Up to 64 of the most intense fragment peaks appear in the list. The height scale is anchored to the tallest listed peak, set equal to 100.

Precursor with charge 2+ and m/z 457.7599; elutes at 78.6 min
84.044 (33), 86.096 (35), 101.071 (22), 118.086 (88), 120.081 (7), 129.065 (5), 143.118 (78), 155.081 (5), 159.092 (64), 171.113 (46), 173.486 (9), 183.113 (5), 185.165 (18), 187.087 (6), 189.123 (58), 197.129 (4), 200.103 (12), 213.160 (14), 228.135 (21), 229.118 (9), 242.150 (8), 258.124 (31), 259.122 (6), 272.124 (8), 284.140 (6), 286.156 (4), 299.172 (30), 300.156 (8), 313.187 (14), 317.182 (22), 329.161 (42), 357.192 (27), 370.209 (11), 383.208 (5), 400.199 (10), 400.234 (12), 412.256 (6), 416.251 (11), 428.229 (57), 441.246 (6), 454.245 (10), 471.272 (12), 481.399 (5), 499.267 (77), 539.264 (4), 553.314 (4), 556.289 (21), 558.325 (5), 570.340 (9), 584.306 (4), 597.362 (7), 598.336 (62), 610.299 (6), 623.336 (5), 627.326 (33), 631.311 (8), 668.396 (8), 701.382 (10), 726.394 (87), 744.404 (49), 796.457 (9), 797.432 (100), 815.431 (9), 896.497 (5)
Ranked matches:
#1 AVWAAVQAV - 99%
PTMs: none; Precursor mass error: +3.4 ppm; Bonds covered: 7 of 8; Observed mass: 913.505 Da; Order not shown by the fragments: A1-V2
Annotation: 118.086 y1 | 189.123 y2 | 317.182 y3 | 416.251 y4 | 558.325 y6 | 744.404 y7 | 171.113 b2 | 357.192 b3 | 428.229 b4 | 499.267 b5 | 598.336 b6 | 726.394 b7 | 797.432 b8 | 299.172 y3-18 | 300.156 y3-17 | 143.118 a2 | 400.234 a4 | 471.272 a5 | 570.340 a6 | 200.103 int QA | 228.135 int VQ | 242.150 int AAV | 258.124 int WA | 286.156 int VW | 329.161 int WAA | 370.209 int AAVQ | 84.044 imm. Q-17 | 101.071 imm. Q | 159.092 imm. W

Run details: The sample analysed here came from Homo sapiens. The spectra come from peptides that were not subjected to protease digestion. MS instrument: Orbitrap Fusion.